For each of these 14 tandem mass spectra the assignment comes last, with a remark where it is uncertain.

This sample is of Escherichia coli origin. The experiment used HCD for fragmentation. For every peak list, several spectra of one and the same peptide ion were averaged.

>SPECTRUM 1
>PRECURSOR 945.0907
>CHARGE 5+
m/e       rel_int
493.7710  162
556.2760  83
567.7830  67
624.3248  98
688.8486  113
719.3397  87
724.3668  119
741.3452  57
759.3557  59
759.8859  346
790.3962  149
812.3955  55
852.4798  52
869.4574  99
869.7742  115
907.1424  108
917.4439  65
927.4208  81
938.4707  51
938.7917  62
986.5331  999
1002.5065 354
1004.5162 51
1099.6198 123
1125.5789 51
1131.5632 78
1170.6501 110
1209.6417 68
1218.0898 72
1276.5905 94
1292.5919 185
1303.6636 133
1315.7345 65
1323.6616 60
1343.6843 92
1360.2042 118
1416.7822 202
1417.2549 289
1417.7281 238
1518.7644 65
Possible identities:
#1 KRQVSGDEAYLEAAPLAELHAPAGMILPVTSGDYAIPVTNGSGAVGK (good)
Annotation: 986.5331 [y11]; 493.7710 [y11^2+]; 1099.6198 [y12]; 1170.6501 [y13]; 567.7830 [b10^2+]; 624.3248 [b11^2+]; 688.8486 [b12^2+]; 724.3668 [b13^2+]; 1518.7644 [b14]; 759.8859 [b14^2+]; 1125.5789 [b21^2+]; 1209.6417 [b23^2+]; 1303.6636 [b25^2+]; 1360.2042 [b26^2+]; 907.1424 [b26^3+]; 556.2760 [int PVTNGS]

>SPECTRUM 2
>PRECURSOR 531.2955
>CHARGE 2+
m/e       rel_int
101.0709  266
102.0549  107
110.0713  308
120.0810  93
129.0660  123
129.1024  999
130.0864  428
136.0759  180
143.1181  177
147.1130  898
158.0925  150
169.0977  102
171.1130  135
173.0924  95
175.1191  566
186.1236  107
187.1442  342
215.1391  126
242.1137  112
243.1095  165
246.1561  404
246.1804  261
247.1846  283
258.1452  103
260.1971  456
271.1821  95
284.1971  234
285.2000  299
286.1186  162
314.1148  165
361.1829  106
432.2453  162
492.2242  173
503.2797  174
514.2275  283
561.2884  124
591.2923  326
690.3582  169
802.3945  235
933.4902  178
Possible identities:
#1 KGTTLQ(+0.98)GDLK (firm)
Annotation: 147.1130 [y1]; 260.1971 [y2]; 432.2453 [y4]; 561.2884 [y5]; 933.4902 [y9]; 186.1236 [b2]; 802.3945 [b8]; 129.1024 [y1-H2O]; 130.0864 [y1-NH3]; 169.0977 [b2-NH3]

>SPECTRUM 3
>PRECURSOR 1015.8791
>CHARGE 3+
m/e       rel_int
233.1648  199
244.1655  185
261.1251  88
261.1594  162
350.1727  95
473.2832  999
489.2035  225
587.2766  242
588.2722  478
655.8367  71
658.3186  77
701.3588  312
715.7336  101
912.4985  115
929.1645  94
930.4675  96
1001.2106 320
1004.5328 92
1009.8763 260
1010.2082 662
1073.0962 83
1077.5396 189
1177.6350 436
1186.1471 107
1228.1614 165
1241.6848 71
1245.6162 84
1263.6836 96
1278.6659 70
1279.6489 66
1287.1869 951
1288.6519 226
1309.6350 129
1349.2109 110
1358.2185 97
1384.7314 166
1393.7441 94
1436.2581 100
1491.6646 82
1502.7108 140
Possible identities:
#1 LFAGNATPELAQRIANRLYTSLGDAAVGR (good)
Annotation: 473.2832 [y5]; 1073.0962 [y20^2+]; 1186.1471 [y22^2+]; 929.1645 [y27^3+]; 261.1594 [b2]; 912.4985 [b17^2+]; 1287.1869 [b24^2+]; 1358.2185 [b26^2+]; 1436.2581 [b28^2+]; 1177.6350 [y22-NH3^2+]; 1228.1614 [y23-NH3^2+]; 1263.6836 [y24-NH3^2+]; 1384.7314 [y27-NH3^2+]; 658.3186 [b7-NH3]; 1278.6659 [b24-NH3^2+]; 1349.2109 [b26-H2O^2+]; 233.1648 [a2]; 1009.8763 [prec-H2O^3+]; 1010.2082 [prec-NH3^3+]

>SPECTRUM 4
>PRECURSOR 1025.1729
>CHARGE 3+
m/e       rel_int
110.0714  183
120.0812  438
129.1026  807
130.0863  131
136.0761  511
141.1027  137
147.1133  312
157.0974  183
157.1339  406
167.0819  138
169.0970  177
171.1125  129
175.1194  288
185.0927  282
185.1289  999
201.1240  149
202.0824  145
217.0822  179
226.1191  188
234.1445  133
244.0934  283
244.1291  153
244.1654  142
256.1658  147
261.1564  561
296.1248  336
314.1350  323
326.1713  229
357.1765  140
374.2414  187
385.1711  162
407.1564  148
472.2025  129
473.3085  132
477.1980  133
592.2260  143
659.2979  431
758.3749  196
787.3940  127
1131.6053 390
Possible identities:
#1 LAAPSEYN(+0.98)QVEYFSN(+0.98)VKPDLFADVINK (good)
Annotation: 147.1133 [y1]; 261.1564 [y2]; 374.2414 [y3]; 473.3085 [y4]; 1131.6053 [y10]; 185.1289 [b2]; 256.1658 [b3]; 129.1026 [y1-H2O]; 130.0863 [y1-NH3]; 244.1291 [y2-NH3]; 157.1339 [a2]; 141.1027 [int AP-CO]; 157.0974 [int PS-CO]; 167.0819 [int PS-H2O]; 169.0970 [int AP]; 185.0927 [int PS]; 217.0822 [int SE]; 244.0934 [int N(+0.98)Q]; 296.1248 [int PSE-H2O]; 314.1350 [int PSE]; 326.1713 [int PDL]; 357.1765 [int QVE]; 385.1711 [int APSE]; 407.1564 [int YN(+0.98)Q]; 472.2025 [int N(+0.98)QVE]; 477.1980 [int PSEY]; 592.2260 [int PSEYN(+0.98)]; 659.2979 [int PDLFAD]; 120.0812 [imm. F]; 136.0761 [imm. Y]

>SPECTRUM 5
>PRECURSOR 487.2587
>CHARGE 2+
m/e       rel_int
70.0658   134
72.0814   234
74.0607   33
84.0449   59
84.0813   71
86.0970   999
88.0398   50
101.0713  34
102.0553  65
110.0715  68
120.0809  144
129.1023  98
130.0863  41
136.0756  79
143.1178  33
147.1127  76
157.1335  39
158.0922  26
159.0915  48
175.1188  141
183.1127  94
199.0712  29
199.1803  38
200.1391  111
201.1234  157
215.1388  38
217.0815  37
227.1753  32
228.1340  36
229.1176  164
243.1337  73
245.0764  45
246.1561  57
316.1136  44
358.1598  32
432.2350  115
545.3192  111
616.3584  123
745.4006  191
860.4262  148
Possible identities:
#1 LDEALWAR (firm)
Annotation: 175.1188 [y1]; 246.1561 [y2]; 432.2350 [y3]; 545.3192 [y4]; 616.3584 [y5]; 745.4006 [y6]; 860.4262 [y7]; 229.1176 [b2]; 358.1598 [b3]; 158.0922 [y1-NH3]; 201.1234 [a2]; 217.0815 [int DE-CO]; 245.0764 [int DE]; 316.1136 [int DEA]; 84.0449 [imm. E-H2O]; 86.0970 [imm. L/I]; 88.0398 [imm. D]; 102.0553 [imm. E]; 159.0915 [imm. W]

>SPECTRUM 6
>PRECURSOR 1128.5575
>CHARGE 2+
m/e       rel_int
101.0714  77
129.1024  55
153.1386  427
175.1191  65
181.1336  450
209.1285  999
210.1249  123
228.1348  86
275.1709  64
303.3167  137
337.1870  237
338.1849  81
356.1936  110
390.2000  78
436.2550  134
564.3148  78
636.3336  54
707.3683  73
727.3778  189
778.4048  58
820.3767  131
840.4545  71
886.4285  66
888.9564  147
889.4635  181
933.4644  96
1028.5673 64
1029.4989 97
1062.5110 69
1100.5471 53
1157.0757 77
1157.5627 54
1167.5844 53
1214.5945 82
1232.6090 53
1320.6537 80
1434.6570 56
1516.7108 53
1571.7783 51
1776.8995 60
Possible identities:
#1 LEEIGVVC(+57.02)QQAGGHAAFVDAGK (good)
Annotation: 275.1709 [y3]; 390.2000 [y4]; 636.3336 [y6]; 707.3683 [y7]; 778.4048 [y8]; 1029.4989 [y11]; 1100.5471 [y12]; 1516.7108 [y15]; 886.4285 [y18^2+]; 129.1024 [y1-H2O]; 101.0714 [imm. Q]

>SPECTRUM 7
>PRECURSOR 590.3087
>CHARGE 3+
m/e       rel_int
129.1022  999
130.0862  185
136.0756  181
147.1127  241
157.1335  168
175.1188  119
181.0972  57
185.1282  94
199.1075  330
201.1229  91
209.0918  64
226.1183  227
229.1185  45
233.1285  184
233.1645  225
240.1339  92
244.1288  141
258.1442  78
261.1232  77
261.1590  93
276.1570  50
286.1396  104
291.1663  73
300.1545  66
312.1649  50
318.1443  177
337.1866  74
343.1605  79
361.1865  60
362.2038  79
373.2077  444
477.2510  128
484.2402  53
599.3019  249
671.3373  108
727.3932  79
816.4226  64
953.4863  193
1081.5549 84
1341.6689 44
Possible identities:
#1 LADKPYGAPEKPEPEK (firm)
Annotation: 147.1127 [y1]; 276.1570 [y2]; 373.2077 [y3]; 599.3019 [y5]; 727.3932 [y6]; 953.4863 [y8]; 477.2510 [y8^2+]; 1081.5549 [y10]; 1341.6689 [y12]; 671.3373 [y12^2+]; 185.1282 [b2]; 300.1545 [b3]; 816.4226 [b8]; 129.1022 [y1-H2O]; 130.0862 [y1-NH3]; 258.1442 [y2-H2O]; 484.2402 [y4-H2O]; 157.1335 [a2]; 226.1183 [int GAP]; 233.1285 [int PY-CO]; 244.1288 [int DK]; 261.1232 [int PY]; 318.1443 [int PYG]; 136.0756 [imm. Y]

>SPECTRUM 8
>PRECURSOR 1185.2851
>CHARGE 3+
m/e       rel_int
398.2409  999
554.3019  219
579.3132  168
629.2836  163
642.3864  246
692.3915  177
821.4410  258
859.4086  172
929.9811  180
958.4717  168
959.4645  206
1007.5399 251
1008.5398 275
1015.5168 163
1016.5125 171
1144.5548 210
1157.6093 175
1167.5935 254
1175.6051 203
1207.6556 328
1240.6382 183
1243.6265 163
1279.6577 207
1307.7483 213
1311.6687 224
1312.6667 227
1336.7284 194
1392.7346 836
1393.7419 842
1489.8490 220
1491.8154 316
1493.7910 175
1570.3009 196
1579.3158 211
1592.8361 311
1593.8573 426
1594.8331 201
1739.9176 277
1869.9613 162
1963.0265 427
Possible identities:
#1 LGC(+57.02)INHAMLTAQVIQHAGLTLAGWVANDVTPPGK (tentative)
Annotation: 398.2409 [y4]; 1240.6382 [y12]; 1311.6687 [y13]; 1016.5125 [y20^2+]; 929.9811 [b17^2+]; 958.4717 [b18^2+]; 1157.6093 [b22^2+]; 1007.5399 [y20-H2O^2+]; 1570.3009 [b30-NH3^2+]; 1312.6667 [y13 M+1]

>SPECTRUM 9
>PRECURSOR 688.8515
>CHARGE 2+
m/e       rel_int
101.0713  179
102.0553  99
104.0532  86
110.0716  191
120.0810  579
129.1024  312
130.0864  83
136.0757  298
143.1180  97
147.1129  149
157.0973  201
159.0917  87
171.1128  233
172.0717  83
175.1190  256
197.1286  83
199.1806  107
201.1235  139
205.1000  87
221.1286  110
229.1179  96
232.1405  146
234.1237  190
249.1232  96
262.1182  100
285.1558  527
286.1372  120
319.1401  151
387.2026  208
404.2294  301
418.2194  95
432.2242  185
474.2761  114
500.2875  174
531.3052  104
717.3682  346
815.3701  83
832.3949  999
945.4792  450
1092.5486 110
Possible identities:
#1 LGNFIN(+0.98)GELWGR (firm)
Annotation: 175.1190 [y1]; 232.1405 [y2]; 418.2194 [y3]; 531.3052 [y4]; 832.3949 [y7]; 945.4792 [y8]; 1092.5486 [y9]; 171.1128 [b2]; 285.1558 [b3]; 432.2242 [b4]; 815.3701 [y7-NH3]; 143.1180 [a2]; 404.2294 [a4]; 172.0717 [int GN]; 201.1235 [int IN(+0.98)-CO]; 229.1179 [int IN(+0.98)]; 234.1237 [int NF-CO]; 262.1182 [int NF]; 286.1372 [int IN(+0.98)G]; 319.1401 [int GNF]; 102.0553 [imm. E]; 120.0810 [imm. F]; 159.0917 [imm. W]

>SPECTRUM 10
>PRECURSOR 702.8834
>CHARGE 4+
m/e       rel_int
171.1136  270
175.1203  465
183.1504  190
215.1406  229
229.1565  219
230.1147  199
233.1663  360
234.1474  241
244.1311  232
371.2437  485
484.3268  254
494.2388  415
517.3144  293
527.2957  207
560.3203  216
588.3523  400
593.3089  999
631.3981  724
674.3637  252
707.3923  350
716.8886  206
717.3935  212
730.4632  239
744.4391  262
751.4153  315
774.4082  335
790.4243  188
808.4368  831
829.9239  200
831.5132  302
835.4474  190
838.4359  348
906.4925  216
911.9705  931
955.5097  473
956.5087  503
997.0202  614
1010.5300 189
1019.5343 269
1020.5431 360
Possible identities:
#1 LKYDGGIMTPDKFLPLIAQFNLSAR (good)
Annotation: 175.1203 [y1]; 560.3203 [y5]; 707.3923 [y6]; 835.4474 [y7]; 906.4925 [y8]; 790.4243 [b14^2+]; 527.2957 [b14^3+]; 829.9239 [b15-H2O^2+]

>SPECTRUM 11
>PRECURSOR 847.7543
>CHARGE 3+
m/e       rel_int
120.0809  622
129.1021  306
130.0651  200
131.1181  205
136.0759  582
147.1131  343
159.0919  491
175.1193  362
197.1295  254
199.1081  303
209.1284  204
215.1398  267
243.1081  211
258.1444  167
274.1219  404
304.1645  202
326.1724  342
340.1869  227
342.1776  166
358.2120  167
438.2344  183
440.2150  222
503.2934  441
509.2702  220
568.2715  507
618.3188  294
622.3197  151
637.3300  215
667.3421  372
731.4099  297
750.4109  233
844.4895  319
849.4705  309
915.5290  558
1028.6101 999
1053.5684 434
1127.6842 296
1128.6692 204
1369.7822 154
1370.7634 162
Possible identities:
#1 LC(+57.02)FEPELAGWN(+0.98)GIGFVIQAYQK (good)
Annotation: 147.1131 [y1]; 438.2344 [y3]; 509.2702 [y4]; 637.3300 [y5]; 750.4109 [y6]; 849.4705 [y7]; 1053.5684 [y9]; 274.1219 [b2]; 129.1021 [y1-H2O]; 258.1444 [y2-NH3]; 304.1645 [int GFV]; 340.1869 [int PEL]; 120.0809 [imm. F]; 136.0759 [imm. Y]; 159.0919 [imm. W]

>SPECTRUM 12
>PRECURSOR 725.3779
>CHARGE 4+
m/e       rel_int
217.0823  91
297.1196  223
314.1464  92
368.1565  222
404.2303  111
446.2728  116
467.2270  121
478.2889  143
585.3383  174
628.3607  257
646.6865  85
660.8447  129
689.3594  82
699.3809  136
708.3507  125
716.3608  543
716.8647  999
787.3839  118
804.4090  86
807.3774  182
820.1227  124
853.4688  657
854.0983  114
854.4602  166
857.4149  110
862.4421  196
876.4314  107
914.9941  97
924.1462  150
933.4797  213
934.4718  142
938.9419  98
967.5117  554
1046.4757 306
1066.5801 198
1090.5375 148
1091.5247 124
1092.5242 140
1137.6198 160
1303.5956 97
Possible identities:
#1 KPISQGGLLKYVHGGEYHAYN(+0.98)PDVVR (tentative)
#2 KPISQ(+0.98)GGLLKYVHGGEYHAYNPDVVR (tentative)
Positional isomers that this scan does not fully resolve.
Annotation for the first candidate: 585.3383 [y5]; 934.4718 [y8]; 857.4149 [y15^2+]; 938.9419 [y16^2+]; 854.0983 [y23^3+]; 924.1462 [y25^3+]; 804.4090 [b22^3+]

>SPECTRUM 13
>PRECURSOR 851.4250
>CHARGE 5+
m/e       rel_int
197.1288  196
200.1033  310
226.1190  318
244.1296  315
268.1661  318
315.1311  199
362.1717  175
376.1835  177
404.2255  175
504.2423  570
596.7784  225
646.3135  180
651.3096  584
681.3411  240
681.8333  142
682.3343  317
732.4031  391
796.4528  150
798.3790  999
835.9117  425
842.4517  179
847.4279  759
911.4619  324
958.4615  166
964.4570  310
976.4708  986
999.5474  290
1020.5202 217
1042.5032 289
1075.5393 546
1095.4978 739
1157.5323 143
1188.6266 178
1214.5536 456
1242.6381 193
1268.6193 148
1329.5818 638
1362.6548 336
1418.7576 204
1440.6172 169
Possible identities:
#1 LEGIN(+0.98)SPVAKFLN(+0.98)AEIIEDILDRTAAQDGDMIFFGADNK (good)
Annotation: 376.1835 [y3]; 504.2423 [y5]; 651.3096 [y6]; 798.3790 [y7]; 911.4619 [y8]; 1042.5032 [y9]; 1157.5323 [y10]; 1214.5536 [y11]; 1329.5818 [y12]; 244.1296 [y2-NH3]; 1440.6172 [y13-NH3]; 268.1661 [int PVA]; 315.1311 [int AQD]

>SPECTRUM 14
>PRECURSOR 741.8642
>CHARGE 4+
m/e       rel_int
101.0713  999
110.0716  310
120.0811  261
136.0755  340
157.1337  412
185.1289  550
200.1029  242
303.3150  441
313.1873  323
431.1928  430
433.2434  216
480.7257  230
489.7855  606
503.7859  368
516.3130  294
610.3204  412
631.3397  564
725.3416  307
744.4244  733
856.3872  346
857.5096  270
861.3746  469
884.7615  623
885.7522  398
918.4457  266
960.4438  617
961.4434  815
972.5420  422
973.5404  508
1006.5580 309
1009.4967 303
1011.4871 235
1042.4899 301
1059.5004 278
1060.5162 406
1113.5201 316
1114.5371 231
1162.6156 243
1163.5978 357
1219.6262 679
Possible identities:
#1 LAQPDASFLWHLATHYASVMSAEYAGK (good)
Annotation: 725.3416 [y7]; 856.3872 [y8]; 1042.4899 [y10]; 1113.5201 [y11]; 918.4457 [y17^2+]; 1011.4871 [y18^2+]; 884.7615 [y24^3+]; 185.1289 [b2]; 313.1873 [b3]; 1059.5004 [y19-NH3^2+]; 157.1337 [a2]; 101.0713 [imm. Q]; 110.0716 [imm. H]; 120.0811 [imm. F]; 136.0755 [imm. Y]; 1114.5371 [y11 M+1]